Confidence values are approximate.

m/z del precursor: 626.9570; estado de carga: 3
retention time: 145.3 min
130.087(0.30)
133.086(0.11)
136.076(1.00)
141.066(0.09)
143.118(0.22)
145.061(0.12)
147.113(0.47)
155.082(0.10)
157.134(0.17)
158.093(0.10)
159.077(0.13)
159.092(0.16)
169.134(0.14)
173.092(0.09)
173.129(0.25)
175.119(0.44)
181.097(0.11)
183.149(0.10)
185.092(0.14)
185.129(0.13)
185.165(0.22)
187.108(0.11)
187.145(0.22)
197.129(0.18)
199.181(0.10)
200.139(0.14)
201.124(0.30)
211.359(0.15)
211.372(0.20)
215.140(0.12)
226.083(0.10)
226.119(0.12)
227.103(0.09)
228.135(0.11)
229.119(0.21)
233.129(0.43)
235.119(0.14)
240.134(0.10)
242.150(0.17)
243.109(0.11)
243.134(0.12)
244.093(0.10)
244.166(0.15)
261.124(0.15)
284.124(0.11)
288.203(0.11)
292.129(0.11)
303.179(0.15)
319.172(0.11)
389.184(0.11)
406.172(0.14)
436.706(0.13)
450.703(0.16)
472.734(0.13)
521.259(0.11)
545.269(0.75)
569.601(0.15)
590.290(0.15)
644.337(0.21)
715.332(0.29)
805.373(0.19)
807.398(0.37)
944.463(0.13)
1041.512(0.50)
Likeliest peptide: GDPYQNYPHYVPEGSR
Certainty: 0.99
PTMs: none | Chemical formula: C84H115N23O27 | Precursor error: +8.5 ppm | Explained intensity: 40% | Cleavages seen: 9 of 15 | Order taken from the database: G1-D2, Y4-Y7, P12-E13, G14-S15
Ions assigned: immonium Y 136.08, a2 145.06, y1-NH3 158.09, y1 175.12, int PEG 284.12, y3 319.17, int PYQ 389.18, int YQN 406.17, y8^2 472.73, y9^2 521.26, y5 545.27, y14^3 569.60, y6 644.34, y12-NH3^2 715.33, y13^2 805.37, y7 807.40, y8 944.46, y9 1041.51

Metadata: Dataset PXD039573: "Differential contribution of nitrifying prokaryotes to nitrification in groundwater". Sample conditions: material: groundwater filter biomass (0.2 µm); setting: karstic carbonate rock aquifer groundwater; extract: phenol-chloroform protein extract, in-gel tryptic digest. Enzymatic digestion was performed using trypsin. MS instrument: Q Exactive HF | fragmentation: HCD.